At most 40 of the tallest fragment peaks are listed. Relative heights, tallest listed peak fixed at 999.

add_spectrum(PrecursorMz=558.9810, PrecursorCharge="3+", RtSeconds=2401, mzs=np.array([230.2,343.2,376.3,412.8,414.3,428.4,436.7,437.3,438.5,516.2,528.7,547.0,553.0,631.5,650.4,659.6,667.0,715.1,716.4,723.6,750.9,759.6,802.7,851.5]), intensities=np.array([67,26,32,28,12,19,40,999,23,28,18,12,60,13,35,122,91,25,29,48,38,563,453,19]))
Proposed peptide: [TMT6plex]-IAC[Carbamidomethyl]LDFSLQK[TMT6plex] with a sodium ion in place of a proton (+21.982 Da) (unlocalised)
Reliability: uncertain, 40%
Not ruled out: n/a
What each peak is: 659.6 (a4), 667.0 (y9^2+), 553.0 (p-H2O^3+), 650.4 (b9^2+), 376.3 (y1), 412.8 (b5^2+), 343.2 (b1), 851.5 (y5), 414.3 (b2)

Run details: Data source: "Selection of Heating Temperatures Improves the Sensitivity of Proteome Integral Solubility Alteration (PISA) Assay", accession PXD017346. The biological material was derived from Homo sapiens. Lysates reduced (TCEP), alkylated (iodoacetamide), SP3 on-bead Lys-C/trypsin digestion, TMT labelling, pooling, high-pH reversed-phase fractionation into 24 fractions; LC-MS/MS with FAIMS on Orbitrap Fusion. The sample: material: cell line lysate. For digestion, trypsin was used. Instrument: Orbitrap Fusion, CID. Fragment m/z values are accurate only to about 0.5.